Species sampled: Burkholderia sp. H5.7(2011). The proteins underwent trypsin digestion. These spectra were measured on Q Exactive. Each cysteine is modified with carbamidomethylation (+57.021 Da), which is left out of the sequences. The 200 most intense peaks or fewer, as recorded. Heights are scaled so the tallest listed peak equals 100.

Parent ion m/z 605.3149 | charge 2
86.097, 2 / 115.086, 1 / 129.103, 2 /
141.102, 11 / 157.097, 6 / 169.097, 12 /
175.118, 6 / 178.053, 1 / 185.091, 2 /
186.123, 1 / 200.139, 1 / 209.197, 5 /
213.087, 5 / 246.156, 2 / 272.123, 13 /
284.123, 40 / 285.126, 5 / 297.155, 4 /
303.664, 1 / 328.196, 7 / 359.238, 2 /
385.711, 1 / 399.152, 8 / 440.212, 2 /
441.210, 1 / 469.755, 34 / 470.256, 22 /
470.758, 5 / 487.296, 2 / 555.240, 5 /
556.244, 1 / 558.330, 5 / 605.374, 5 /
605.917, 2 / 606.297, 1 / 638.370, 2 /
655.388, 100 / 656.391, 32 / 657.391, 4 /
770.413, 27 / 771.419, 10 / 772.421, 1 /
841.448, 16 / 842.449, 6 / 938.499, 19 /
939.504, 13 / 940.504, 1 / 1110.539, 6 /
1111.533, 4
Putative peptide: unassigned